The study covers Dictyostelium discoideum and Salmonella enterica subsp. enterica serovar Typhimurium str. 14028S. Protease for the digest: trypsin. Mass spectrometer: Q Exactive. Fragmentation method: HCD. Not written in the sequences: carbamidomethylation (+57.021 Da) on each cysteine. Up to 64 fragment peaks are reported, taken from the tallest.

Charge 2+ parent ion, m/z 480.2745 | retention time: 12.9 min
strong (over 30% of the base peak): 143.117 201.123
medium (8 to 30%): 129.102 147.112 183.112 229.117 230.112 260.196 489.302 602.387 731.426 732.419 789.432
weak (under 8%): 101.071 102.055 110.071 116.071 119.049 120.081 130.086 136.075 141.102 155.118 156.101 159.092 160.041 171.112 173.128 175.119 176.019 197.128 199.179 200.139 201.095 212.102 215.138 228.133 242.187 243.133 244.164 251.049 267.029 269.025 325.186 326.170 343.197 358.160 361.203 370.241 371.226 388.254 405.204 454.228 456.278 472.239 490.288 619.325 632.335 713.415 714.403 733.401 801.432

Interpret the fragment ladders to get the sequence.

The precursor at m/z 480.2745 with charge 2+ has a neutral mass of 958.534 Da.

The y ions, taken from the C-terminus, build up from water plus a proton (19.018):
y1 147.112: +128.094 = K
y2 260.196: +113.084 = L/I
y3 388.254: +128.058 = Q
y4 489.302: +101.048 = T
y5 602.387: +113.085 = L/I
y6 731.426: +129.039 = E
The gap from the last y ion to the whole peptide (MH+) is 228.12, which corresponds to maybe D + L/I, or E + V; order not shown

From a start of one proton (1.007), the b ions read from the N-terminal end:
b2 229.117: +228.110 = maybe D + L/I, or E + V, or M + P; order not shown
b3 358.160: +129.043 = E

Reading, N- to C-terminus: [228.110]ELTQLK (unresolved stretches are given as masses). L = Leu or Ile.

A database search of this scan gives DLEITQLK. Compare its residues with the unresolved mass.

228.110: DL, 228.111 by calculation
Calculated mass 958.534 Da; observed 958.534 Da.

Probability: 99%
Ions assigned: imm. Q (101.071); imm. E (102.055); y(1)-H2O+ (129.102); y(1)-NH3+ (130.086); y(1)+ (147.112); int IT-H2O (197.128); a(2)+ (201.123); int TQ-H2O (212.102); int IT (215.138); b(2)+ (229.117); int TQ (230.112); y(2)-H2O+ (242.187); int LE (243.133); y(2)+ (260.196); int ITQ-H2O (325.186); int ITQ (343.197); b(3)+ (358.160); y(3)-H2O+ (370.241); y(3)-NH3+ (371.226); y(3)+ (388.254); int ITQL (456.278); int EITQ (472.239); y(4)+ (489.302); y(5)+ (602.387); y(6)-H2O+ (713.415); y(6)-NH3+ (714.403); y(6)+ (731.426)